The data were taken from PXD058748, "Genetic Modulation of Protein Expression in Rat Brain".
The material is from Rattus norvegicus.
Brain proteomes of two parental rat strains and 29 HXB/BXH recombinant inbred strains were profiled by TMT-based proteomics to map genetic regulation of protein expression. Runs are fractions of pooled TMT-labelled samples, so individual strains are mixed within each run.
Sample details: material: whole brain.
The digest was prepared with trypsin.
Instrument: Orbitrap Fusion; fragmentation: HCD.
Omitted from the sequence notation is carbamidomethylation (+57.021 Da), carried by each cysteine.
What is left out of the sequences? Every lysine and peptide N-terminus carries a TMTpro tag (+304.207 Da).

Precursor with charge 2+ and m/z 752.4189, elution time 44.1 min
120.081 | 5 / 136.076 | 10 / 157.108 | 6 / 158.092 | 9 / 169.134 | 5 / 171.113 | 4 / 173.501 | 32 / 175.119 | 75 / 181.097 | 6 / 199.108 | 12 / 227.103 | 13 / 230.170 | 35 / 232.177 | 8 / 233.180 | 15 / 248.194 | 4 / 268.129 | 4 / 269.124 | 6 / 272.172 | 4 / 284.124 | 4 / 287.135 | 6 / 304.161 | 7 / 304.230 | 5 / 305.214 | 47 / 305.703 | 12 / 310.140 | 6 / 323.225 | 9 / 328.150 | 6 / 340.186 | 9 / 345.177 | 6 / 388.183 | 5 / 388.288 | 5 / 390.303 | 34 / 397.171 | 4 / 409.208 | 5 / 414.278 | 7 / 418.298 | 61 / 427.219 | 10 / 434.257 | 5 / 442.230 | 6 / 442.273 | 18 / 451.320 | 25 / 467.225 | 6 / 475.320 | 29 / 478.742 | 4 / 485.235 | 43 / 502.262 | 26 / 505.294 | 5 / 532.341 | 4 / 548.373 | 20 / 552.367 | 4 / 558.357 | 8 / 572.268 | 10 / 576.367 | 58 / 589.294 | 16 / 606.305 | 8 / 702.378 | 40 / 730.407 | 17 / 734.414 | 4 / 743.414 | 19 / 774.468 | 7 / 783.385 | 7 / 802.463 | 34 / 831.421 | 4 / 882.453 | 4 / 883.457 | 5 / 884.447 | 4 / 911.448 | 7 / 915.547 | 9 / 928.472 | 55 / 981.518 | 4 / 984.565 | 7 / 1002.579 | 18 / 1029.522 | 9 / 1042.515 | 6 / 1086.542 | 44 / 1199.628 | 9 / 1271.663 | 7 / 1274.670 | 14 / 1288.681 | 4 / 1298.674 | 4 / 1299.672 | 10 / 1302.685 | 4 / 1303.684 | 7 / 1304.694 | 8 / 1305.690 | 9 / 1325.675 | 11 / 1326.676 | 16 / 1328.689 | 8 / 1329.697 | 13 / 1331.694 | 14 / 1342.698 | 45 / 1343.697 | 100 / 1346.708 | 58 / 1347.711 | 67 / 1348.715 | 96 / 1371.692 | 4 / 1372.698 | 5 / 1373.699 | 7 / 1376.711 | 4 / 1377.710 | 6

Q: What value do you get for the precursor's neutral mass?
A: The m/z less the proton mass (1.00728), all multiplied by 2, is 1502.823 Da.

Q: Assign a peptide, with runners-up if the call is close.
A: LGTPELSPTER (0.99)

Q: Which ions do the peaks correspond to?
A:
157.11,y1-H2O
158.09,y1-NH3
171.11,TP-CO internal
175.12,y1
181.10,TP-H2O internal
199.11,TP internal
227.10,PE internal
287.14,y2-NH3
304.16,y2
305.21,tag ion
310.14,TPE-H2O internal
328.15,TPE internal
340.19,PEL internal
388.18,y3-NH3
390.30,a1
418.30,b1
427.22,PELS internal
475.32,b2
485.24,y4-NH3
502.26,y4
548.37,a3
558.36,b3-H2O
572.27,y5-NH3
576.37,b3
589.29,y5
702.38,y6
743.41,precursor-H2O 2+
774.47,a5
802.46,b5
831.42,y7
911.45,y8-NH3
915.55,b6
928.47,y8
984.57,b7-H2O
1002.58,b7
1029.52,y9
1086.54,y10